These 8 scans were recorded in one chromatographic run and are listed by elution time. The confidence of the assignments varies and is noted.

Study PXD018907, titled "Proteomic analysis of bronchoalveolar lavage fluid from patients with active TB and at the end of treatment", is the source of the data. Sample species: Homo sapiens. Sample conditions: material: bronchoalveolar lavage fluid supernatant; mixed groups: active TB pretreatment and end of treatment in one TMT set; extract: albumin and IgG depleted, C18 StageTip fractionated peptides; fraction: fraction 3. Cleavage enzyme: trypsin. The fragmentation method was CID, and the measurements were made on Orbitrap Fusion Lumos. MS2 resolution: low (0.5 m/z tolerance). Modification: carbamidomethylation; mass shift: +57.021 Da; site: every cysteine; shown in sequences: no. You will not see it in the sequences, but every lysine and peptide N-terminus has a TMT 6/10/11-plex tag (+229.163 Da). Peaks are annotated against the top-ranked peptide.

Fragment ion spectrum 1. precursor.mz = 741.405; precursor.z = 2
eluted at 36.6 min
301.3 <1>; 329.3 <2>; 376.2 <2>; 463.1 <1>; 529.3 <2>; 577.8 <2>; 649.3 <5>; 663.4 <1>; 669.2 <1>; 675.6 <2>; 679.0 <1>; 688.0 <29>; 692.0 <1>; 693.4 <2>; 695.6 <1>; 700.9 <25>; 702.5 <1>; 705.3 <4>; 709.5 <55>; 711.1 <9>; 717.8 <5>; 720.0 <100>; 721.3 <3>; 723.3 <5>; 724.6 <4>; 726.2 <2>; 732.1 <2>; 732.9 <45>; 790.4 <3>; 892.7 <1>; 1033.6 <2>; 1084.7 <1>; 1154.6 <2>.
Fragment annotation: 376.2 [y1 +K], 649.3 [y4 +GES], 529.3 [b3 +VAE]
Top candidate: VAEM(+15.99)R(+0.98)GESK, less likely
Measured neutral mass: 1480.795 Da

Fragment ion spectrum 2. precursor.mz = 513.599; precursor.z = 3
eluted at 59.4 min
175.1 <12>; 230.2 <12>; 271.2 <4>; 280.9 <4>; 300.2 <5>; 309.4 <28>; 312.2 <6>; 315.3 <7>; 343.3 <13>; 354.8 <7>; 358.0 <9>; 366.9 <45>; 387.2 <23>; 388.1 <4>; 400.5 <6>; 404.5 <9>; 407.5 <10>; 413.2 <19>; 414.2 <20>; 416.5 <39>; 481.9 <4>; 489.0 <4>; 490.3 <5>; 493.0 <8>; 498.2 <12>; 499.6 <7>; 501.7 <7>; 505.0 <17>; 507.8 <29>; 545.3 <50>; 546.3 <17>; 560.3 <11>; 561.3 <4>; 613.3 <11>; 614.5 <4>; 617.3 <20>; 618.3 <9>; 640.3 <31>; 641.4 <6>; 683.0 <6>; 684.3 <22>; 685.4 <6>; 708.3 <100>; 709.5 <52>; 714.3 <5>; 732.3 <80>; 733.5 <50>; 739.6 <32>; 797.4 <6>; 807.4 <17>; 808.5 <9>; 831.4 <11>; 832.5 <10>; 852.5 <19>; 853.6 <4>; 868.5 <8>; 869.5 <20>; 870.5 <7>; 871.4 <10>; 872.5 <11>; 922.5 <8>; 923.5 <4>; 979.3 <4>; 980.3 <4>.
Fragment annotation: 175.1 [y1 +R], 312.2 [y2 +H], 413.2 [y3 +T], 560.3 [y4 +F], 617.3 [y5 +G], 309.4 [y5++], 732.3 [y6 +N(+0.98)], 366.9 [y6++], 831.4 [y7 +V], 416.5 [y7++], 498.2 [y8++ +Y], 545.3 [b3 +N(+0.98)SL], 708.3 [b4 +Y], 807.4 [b5 +V], 404.5 [b5++], 922.5 [b6 +N(+0.98)], 979.3 [b7 +G], 490.3 [b7++], 683.0 [b10++ +FTH], 300.2 [y5-H2O++], 414.2 [b2-H2O], 507.8 [precursor-H2O+++], 546.3 [b3 M+1], 561.3 [y4 M+1], 618.3 [y5 M+1], 709.5 [b4 M+1], 733.5 [y6 M+1], 808.5 [b5 M+1], 923.5 [b6 M+1]
Top candidate: N(+0.98)SLYVN(+0.98)GFTHR, highly likely
Calculated mass: 1537.7728 Da | Matched intensity: 65% | Measured neutral mass: 1537.775 Da

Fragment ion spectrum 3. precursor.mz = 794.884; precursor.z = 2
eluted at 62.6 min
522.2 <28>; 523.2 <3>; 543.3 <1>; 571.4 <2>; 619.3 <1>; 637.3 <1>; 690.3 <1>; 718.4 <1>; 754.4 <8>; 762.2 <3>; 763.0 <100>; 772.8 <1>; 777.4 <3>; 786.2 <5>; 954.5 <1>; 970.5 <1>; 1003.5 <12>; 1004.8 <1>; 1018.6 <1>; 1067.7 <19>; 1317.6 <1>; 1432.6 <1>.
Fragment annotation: 522.2 [y4], 571.4 [b3 +NNI], 718.4 [b4 +F], 1067.7 [b7 +M(+15.99)SN(+0.98)], 1317.6 [b9 +SY], 619.3 [y5-H2O], 543.3 [a3], 786.2 [precursor-H2O++], 523.2 [y4 M+1]
Top candidate: NNIFM(+15.99)SN(+0.98)SYPR, almost certain
Calculated mass: 1587.7554 Da | Matched intensity: 31% | Measured neutral mass: 1587.753 Da

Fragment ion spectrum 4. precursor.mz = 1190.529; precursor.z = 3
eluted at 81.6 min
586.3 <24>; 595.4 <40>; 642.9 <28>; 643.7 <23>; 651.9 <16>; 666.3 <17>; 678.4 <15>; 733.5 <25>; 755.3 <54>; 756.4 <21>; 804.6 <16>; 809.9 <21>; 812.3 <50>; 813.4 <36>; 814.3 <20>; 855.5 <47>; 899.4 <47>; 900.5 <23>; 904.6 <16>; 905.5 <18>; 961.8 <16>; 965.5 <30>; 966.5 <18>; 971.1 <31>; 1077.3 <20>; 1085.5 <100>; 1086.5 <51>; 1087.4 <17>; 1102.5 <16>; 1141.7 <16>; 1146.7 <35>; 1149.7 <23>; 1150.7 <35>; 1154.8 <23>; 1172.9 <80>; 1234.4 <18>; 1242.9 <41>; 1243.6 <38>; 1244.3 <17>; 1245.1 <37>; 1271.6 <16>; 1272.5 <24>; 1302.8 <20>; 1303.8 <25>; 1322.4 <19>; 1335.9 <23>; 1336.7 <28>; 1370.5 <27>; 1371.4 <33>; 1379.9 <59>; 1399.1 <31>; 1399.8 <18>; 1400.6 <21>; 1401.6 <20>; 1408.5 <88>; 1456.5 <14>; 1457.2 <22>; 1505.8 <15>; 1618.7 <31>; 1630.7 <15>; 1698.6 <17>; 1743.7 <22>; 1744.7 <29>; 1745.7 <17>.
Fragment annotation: 755.3 [y6], 812.3 [y7 +G], 899.4 [y8 +S], 1085.5 [y9 +W], 1271.6 [y11 +GE], 1400.6 [y12 +E], 1744.7 [y15 +N(+0.98)ND], 666.3 [b4], 965.5 [b7 +IGE], 1102.5 [b8 +H], 595.4 [b9++ +S], 651.9 [b10++ +I], 733.5 [b11++ +Y], 971.1 [b15++], 1242.9 [b20++], 1379.9 [b22++ +WS], 1408.5 [b23++ +G], 1456.5 [b24++ +P], 1618.7 [b27++ +PPE], 904.6 [b14-H2O++], 1399.1 [b23-H2O++], 756.4 [y6 M+1], 900.5 [y8 M+1], 966.5 [b7 M+1], 1086.5 [y9 M+1], 1401.6 [y12 M+1], 1745.7 [y15 M+1]
Top candidate: GFTMIGEHSIYCTVN(+0.98)NDEGEWSGPPPECR, about even / GFTMIGEHSIYCTVNN(+0.98)DEGEWSGPPPECR, about even / GFTMIGEHSIYCTVNNDEGEWSGPPPECR as its M+1 isotope, less likely
Measured neutral mass: 3568.565 Da

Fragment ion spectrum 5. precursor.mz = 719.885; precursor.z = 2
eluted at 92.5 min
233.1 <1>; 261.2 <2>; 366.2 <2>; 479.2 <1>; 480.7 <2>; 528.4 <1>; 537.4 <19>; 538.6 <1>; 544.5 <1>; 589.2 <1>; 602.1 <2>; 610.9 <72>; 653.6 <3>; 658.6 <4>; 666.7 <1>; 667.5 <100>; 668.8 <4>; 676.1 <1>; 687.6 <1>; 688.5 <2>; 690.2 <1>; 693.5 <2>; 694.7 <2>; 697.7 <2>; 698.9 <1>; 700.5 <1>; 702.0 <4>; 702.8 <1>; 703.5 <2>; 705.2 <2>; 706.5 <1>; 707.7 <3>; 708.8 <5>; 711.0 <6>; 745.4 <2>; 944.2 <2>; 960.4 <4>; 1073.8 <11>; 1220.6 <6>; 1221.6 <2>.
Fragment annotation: 366.2 [y3 +FIS], 479.2 [y4 +I], 745.4 [b5], 960.4 [b7 +SQ], 1073.8 [b8 +I], 537.4 [b8++], 1220.6 [b9 +F], 711.0 [precursor-H2O++], 1221.6 [b9 M+1]
Top candidate: DLGTESQIFIS, highly likely
Calculated mass: 1437.7554 Da | Matched intensity: 19% | Measured neutral mass: 1437.755 Da

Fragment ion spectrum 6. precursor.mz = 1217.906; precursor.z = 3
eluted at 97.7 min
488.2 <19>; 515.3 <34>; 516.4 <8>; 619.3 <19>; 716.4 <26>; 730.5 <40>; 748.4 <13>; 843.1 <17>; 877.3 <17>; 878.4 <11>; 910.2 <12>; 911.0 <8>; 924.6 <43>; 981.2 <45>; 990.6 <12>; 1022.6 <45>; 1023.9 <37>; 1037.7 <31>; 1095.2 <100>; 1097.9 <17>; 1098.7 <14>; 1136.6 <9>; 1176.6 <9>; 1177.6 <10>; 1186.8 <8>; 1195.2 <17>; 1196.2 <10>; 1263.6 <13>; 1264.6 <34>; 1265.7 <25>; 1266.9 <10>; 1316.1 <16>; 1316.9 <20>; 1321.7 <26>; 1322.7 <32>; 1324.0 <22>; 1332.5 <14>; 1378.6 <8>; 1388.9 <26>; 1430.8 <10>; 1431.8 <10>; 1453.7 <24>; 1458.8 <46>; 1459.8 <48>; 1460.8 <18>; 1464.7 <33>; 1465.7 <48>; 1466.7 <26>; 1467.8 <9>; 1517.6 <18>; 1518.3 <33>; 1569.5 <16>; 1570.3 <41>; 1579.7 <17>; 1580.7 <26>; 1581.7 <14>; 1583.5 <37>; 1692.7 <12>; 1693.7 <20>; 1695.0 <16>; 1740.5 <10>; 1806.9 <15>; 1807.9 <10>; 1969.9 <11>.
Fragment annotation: 488.2 [y4], 619.3 [y5 +M], 748.4 [y6 +E], 877.3 [y7 +E], 990.6 [y8 +I], 1176.6 [y9 +W], 1263.6 [y10 +S], 1464.7 [y12 +SN], 1579.7 [y13 +D], 1692.7 [y14 +L], 1097.9 [y18++], 1316.1 [y22++], 1569.5 [y27++], 515.3 [b3 +GLD], 1022.6 [b8], 1264.6 [b10 +LE], 1321.7 [b11 +G], 1458.8 [b12 +H], 1195.2 [b20++], 1517.6 [b25++], 1322.7 [b22-H2O++], 1430.8 [a12], 516.4 [b3 M+1], 878.4 [y7 M+1], 1265.7 [b10 M+1], 1459.8 [b12 M+1]
Top candidate: GLDGATYDLEGHPQYLLDSNSWIEEMPSER, almost certain
Calculated mass: 3650.7038 Da | Matched intensity: 39% | Measured neutral mass: 3650.696 Da

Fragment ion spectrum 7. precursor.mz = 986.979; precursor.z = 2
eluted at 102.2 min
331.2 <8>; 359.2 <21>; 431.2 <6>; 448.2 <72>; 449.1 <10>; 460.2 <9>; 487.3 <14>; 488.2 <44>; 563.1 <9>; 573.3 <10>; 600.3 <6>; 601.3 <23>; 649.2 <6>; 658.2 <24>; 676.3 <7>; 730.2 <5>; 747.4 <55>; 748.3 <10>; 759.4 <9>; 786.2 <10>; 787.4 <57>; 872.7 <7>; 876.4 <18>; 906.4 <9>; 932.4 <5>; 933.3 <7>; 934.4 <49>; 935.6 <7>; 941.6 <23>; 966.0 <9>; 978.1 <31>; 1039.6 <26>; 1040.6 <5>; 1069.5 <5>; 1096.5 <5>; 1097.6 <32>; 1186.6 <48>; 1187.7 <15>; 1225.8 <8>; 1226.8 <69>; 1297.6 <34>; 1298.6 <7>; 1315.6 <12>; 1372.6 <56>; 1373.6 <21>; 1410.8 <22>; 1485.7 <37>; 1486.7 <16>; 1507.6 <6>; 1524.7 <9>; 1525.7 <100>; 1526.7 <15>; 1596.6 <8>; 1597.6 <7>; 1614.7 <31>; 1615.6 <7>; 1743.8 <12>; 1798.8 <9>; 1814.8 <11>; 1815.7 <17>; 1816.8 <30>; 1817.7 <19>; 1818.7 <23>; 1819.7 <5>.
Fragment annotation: 448.2 [y3 +CLR], 563.1 [y4 +D], 676.3 [y5 +L], 747.4 [y6 +A], 876.4 [y7 +E], 1039.6 [y8 +Y], 1186.6 [y9 +F], 1315.6 [y10 +E], 1372.6 [y11 +G], 1485.7 [y12 +L], 1614.7 [y13 +Q(+0.98)], 359.2 [b1 +E], 488.2 [b2 +Q(+0.98)], 601.3 [b3 +L], 787.4 [b5 +GE], 934.4 [b6 +F], 1097.6 [b7 +Y], 1297.6 [b9 +EA], 1410.8 [b10 +L], 1525.7 [b11 +D], 1798.8 [b13 +CL], 431.2 [y3-NH3], 730.2 [y6-NH3], 1596.6 [y13-H2O], 1507.6 [b11-H2O], 331.2 [a1], 460.2 [a2], 573.3 [a3], 759.4 [a5], 906.4 [a6], 1069.5 [a7], 978.1 [precursor-H2O++], 449.1 [y3 M+1], 748.3 [y6 M+1], 935.6 [b6 M+1], 1040.6 [y8 M+1], 1187.7 [y9 M+1], 1373.6 [y11 M+1], 1486.7 [y12 M+1], 1526.7 [b11 M+1], 1615.6 [y13 M+1]
Top candidate: EQ(+0.98)LGEFYEALDCLR, highly likely
Calculated mass: 1971.9451 Da | Matched intensity: 74% | Measured neutral mass: 1971.943 Da

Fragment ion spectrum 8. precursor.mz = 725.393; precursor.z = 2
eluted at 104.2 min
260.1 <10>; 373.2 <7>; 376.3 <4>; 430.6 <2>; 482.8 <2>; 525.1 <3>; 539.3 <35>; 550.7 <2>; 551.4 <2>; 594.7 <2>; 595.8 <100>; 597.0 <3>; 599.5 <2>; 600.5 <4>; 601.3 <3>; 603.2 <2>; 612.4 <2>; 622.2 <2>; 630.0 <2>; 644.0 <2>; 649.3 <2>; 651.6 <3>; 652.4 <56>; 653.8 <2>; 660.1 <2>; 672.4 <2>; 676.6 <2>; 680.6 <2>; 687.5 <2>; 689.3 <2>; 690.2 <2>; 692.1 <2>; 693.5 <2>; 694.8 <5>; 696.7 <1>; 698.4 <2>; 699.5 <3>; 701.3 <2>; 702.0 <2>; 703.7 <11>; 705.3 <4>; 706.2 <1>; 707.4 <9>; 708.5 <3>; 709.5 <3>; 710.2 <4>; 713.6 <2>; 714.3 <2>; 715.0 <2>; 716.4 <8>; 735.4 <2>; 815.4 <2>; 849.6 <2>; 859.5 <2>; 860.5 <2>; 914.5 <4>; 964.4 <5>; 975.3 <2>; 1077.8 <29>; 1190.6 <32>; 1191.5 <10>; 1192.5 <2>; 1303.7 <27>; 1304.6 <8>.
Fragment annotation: 260.1 [y2 +LQ], 373.2 [y3 +L], 964.4 [b6], 1190.6 [b8 +IL], 1303.7 [b9 +L], 698.4 [y6-NH3], 707.4 [a4], 716.4 [precursor-H2O++], 1191.5 [b8 M+1], 1304.6 [b9 M+1]
Top candidate: DYNLNDILLQ, almost certain
Calculated mass: 1448.7714 Da | Matched intensity: 25% | Measured neutral mass: 1448.771 Da